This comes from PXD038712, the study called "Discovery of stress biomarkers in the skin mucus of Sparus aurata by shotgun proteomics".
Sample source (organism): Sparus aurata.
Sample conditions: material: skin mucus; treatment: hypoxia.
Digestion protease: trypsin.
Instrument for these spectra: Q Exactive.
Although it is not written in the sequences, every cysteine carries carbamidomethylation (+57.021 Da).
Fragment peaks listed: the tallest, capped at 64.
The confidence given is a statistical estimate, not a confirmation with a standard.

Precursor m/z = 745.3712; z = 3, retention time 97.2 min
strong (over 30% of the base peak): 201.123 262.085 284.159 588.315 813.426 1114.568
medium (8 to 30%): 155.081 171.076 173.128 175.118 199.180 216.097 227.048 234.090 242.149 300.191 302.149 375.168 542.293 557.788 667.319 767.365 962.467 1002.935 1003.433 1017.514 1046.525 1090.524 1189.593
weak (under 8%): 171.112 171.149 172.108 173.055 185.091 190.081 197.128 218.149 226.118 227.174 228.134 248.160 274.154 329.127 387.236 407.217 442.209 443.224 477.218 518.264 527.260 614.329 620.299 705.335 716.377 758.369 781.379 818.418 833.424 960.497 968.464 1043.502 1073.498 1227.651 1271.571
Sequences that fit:
1. TVQNVAAGAATSAAQGAFGRSQGN, toss-up, 60%
Measured neutral mass: 2233.092 Da
What each peak is: 190.081 is y2, 201.123 is b2, 443.224 is b4, 542.293 is b5, 173.055 is y2-17, 667.319 is y14-18^2, 767.365 is y17-17^2, 173.128 is a2
Another precursor seems to contribute: TCLPGFPGAPCAIK, 2+, precursor 744.87. Ions: 262.085 is b2, 375.168 is b3, 588.315 is y5, 716.377 is y7, 813.426 is y8, 960.497 is y9, 1017.514 is y10, 1114.568 is y11, 1227.651 is y12